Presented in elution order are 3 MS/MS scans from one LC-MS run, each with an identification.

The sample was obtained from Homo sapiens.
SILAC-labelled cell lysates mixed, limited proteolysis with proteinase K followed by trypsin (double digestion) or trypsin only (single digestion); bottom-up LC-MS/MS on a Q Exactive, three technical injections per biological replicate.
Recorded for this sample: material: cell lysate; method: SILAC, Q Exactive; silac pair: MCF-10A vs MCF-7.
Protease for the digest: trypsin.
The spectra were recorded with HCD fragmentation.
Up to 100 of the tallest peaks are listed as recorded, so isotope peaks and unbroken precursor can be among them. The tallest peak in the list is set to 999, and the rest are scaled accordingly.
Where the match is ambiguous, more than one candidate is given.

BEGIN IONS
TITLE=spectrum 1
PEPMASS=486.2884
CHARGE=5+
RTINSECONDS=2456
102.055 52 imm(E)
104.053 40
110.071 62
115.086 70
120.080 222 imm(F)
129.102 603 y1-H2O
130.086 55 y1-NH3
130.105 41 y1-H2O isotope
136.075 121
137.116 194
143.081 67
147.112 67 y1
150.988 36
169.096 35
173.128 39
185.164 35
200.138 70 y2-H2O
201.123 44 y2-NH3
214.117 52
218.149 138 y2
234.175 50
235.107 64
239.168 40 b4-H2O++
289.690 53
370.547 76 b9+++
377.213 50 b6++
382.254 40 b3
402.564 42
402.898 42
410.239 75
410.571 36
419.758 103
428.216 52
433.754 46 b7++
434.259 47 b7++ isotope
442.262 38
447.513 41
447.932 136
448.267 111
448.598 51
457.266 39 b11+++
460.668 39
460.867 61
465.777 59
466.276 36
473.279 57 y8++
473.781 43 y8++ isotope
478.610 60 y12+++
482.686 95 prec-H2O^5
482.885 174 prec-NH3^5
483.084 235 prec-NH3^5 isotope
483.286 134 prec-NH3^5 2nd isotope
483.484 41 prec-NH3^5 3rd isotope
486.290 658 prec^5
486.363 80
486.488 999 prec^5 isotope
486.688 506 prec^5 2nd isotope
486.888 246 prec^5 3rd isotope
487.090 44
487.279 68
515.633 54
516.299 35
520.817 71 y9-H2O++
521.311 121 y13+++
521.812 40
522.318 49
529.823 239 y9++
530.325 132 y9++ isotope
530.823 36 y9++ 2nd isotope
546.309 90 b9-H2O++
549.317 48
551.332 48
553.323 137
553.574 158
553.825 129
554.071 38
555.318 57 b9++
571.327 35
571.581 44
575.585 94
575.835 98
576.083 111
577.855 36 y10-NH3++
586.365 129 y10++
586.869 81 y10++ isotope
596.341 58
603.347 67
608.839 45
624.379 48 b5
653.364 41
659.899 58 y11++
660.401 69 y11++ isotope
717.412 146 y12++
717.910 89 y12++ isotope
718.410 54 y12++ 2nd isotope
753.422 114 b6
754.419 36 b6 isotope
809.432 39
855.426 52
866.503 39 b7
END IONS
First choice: PRKIEEIKDFLLTARRKDAK
Certainty: very high
Modified residues: none
Chemical formula: C108H187N33O30
Monoisotopic mass: 2426.4122 Da
From protein: Large ribosomal subunit protein eL38 (RPL38, P63173)
Organism: Homo sapiens

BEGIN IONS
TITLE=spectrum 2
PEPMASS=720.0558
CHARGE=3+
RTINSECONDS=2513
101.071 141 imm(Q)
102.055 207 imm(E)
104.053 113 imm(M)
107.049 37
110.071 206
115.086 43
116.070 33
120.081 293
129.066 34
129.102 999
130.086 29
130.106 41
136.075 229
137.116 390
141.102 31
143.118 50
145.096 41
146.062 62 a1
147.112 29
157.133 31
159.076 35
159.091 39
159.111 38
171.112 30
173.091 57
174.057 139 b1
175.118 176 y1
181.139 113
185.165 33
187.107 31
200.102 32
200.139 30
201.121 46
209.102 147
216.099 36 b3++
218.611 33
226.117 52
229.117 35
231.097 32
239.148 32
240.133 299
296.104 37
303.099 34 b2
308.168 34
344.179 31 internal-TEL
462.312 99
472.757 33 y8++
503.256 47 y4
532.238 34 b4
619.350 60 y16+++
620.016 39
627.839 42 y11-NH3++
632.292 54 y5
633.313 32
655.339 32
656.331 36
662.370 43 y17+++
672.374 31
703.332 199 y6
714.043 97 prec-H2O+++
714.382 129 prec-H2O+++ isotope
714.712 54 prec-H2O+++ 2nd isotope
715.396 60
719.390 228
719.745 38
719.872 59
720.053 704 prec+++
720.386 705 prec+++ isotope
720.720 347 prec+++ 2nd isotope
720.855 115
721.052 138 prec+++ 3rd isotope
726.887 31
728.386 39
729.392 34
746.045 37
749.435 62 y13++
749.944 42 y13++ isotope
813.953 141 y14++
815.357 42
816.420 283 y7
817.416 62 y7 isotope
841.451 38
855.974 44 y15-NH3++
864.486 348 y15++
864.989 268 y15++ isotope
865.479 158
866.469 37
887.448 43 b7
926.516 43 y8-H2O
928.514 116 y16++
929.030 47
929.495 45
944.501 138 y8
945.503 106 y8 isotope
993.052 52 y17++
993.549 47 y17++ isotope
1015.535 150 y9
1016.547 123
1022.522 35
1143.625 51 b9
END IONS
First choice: [Acetyl]-MEKTELIQKAKLAEQAER
Certainty: very high
Modified residues: acetylation on the N-terminus
Chemical formula: C92H160N26O31S
Monoisotopic mass: 2157.1464 Da
From protein: 14-3-3 protein theta (YWHAQ, P27348)
Organism: Homo sapiens

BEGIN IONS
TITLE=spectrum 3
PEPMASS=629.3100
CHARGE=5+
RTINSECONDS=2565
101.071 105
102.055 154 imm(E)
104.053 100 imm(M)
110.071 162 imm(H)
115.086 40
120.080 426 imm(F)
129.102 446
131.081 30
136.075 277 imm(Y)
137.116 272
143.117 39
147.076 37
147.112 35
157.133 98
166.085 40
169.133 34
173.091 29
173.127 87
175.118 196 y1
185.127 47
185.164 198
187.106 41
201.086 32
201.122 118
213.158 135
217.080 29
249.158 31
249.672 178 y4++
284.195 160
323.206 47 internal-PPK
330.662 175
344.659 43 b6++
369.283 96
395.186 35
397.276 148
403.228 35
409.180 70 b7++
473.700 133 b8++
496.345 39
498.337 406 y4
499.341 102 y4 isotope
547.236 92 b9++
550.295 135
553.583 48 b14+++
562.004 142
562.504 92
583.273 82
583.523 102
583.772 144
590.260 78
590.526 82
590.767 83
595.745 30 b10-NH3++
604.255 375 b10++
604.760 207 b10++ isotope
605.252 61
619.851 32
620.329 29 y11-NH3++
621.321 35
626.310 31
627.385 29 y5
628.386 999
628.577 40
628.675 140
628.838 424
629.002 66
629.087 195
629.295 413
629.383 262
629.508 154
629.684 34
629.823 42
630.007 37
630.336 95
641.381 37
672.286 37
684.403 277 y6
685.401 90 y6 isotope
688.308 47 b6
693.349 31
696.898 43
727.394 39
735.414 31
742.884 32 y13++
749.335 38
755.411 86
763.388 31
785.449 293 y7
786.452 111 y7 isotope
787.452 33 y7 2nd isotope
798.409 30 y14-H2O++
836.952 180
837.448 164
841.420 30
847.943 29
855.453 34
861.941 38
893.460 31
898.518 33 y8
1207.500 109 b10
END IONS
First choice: SGRSYHEEFNPPKEPMKDDITGEPLIR
Certainty: very high
Modified residues: none
Chemical formula: C137H212N38O45S
Monoisotopic mass: 3141.5189 Da
From protein: Adenylate kinase 2, mitochondrial (AK2, P54819)
Organism: Homo sapiens